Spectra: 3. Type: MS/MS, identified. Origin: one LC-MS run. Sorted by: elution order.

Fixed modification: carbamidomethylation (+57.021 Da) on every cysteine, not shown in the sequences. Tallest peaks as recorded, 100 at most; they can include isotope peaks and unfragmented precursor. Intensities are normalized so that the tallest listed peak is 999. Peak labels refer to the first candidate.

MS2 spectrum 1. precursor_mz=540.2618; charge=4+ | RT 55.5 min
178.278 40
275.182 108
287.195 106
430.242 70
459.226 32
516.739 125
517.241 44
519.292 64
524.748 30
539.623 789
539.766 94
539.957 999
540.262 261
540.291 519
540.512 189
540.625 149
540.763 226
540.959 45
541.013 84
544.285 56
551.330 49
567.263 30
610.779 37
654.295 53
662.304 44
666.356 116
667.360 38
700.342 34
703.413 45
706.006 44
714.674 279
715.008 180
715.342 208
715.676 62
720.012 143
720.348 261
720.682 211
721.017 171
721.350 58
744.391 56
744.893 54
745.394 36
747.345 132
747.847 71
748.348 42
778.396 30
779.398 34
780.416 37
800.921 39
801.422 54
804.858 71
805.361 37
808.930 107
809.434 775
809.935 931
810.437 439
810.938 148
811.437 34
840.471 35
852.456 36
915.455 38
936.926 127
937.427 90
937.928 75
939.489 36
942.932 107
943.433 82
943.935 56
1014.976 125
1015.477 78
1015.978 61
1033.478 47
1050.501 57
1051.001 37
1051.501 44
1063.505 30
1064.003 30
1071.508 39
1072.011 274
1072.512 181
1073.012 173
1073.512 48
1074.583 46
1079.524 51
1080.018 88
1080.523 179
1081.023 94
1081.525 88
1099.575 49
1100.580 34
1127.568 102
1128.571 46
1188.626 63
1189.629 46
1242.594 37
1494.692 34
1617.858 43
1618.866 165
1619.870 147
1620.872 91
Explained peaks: 287.195 (z2 +RK); 459.226 (z8 2+); 516.739 (z9 2+ +D); 567.263 (z10 2+ +T); 610.779 (z11 2+ +S); 654.295 (z12 2+ +S); 747.345 (z14 2+ +SV); 804.858 (z15 2+ +D); 942.932 (z17 2+ +LY); 275.182 (c2 +TR); 551.330 (c4 +LY); 666.356 (c5 +D); 852.456 (c7 +SV); 939.489 (c8 +S); 1127.568 (c10 +ST); 1242.594 (c11 +D); 936.926 (c17 2+); 1014.976 (c18 2+ +R); 1033.478 (z9+H); 1494.692 (z14+H); 540.262 (precursor 4+); 720.012 (precursor 3+); 517.241 (z9 2+ iso1); 540.512 (precursor 4+ iso1); 540.763 (precursor 4+ iso2); 541.013 (precursor 4+ iso3); 667.360 (c5 iso1); 720.348 (precursor 3+ iso1); 720.682 (precursor 3+ iso2); 721.017 (precursor 3+ iso3); 747.847 (z14 2+ iso1); 748.348 (z14 2+ iso2); 805.361 (z15 2+ iso1); 937.427 (c17 2+ iso1); 937.928 (c17 2+ iso2); 943.433 (z17 2+ iso1); 943.935 (z17 2+ iso2); 1015.477 (c18 2+ iso1); 1015.978 (c18 2+ iso2); 1128.571 (c10 iso1)
Possible peptides:
#1 TRLYDSVSSTDGEDSLERK - 0.99
Mass error: -0.2 ppm; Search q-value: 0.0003

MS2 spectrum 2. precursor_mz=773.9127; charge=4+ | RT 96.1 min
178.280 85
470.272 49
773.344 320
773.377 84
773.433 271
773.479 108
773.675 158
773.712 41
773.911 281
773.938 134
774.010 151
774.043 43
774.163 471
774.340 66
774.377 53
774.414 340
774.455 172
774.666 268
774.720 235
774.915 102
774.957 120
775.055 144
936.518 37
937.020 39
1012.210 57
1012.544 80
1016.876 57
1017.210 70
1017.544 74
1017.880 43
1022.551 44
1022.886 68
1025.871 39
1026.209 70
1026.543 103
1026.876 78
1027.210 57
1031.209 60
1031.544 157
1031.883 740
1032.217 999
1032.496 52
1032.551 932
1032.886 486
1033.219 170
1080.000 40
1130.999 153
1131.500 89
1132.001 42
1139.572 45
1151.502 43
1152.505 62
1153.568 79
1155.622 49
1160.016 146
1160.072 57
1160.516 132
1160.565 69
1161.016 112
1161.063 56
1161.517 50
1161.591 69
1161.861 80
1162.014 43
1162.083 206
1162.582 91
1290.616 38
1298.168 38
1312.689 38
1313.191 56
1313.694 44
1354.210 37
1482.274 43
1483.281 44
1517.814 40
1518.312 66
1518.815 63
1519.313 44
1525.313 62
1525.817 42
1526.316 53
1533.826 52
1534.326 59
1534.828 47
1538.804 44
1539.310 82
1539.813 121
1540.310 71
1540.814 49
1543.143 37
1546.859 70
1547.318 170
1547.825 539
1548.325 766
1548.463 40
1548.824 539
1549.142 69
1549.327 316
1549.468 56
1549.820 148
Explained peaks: 936.518 (z17 2+); 1312.689 (z24 2+); 470.272 (c4); 1482.274 (c27 2+); 773.911 (precursor 4+); 1031.544 (precursor 3+); 937.020 (z17 2+ iso1); 1313.191 (z24 2+ iso1); 1313.694 (z24 2+ iso2)
Possible peptides:
#1 TLTHQNVDPAQLPQDPIGRPIM[Oxidation]HLSGIK - 0.90
Mass error: -0.6 ppm; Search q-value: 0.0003

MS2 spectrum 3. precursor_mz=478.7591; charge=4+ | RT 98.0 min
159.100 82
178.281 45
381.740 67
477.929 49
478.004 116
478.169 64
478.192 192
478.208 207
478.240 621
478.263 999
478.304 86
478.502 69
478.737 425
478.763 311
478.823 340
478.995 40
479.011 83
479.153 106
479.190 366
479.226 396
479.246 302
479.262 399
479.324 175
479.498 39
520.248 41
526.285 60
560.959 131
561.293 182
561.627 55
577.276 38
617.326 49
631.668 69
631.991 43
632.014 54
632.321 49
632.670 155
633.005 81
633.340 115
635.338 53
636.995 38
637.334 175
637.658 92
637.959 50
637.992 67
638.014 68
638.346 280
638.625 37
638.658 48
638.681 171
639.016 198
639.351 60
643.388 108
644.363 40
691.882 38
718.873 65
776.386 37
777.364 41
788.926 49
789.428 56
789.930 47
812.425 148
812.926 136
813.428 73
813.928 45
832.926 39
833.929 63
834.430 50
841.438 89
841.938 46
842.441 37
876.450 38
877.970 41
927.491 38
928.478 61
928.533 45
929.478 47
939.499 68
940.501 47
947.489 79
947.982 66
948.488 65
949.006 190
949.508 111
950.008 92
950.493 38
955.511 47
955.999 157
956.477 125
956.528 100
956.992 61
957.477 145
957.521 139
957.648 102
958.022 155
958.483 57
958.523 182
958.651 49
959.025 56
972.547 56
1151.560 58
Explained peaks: 159.100 (z1 +R); 644.363 (z5); 1151.560 (z10); 381.740 (c6 2+); 691.882 (c12 2+); 877.970 (c15 2+ +QFP); 478.763 (precursor 4+); 638.014 (precursor 3+); 479.011 (precursor 4+ iso1)
Possible peptides:
#1 QLPIHRDGFSTLQFPR - 0.99
Mass error: -2.2 ppm; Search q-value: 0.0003

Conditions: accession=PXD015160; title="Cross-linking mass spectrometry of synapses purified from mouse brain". The origin of the sample is Mus musculus. Cross-linking mass spectrometry of mouse hippocampal synaptosomes cross-linked with DSSO to map synaptic protein complexes. Three biologically independent replicates were analysed, each fractionated by strong cation exchange. Synaptosomes cross-linked with 1 mM DSSO, urea denaturation, DTT/iodoacetamide, Lys-C and trypsin digestion, C18 desalting, SCX fractionation; C18 reversed-phase LC, Orbitrap Fusion CID-MS2-MS3-ETD-MS2. The sample: material: hippocampal synaptosomes; treatment: DSSO cross-linking. Digestion was done with trypsin. Instrument: LTQ Orbitrap (fragmentation by ETD).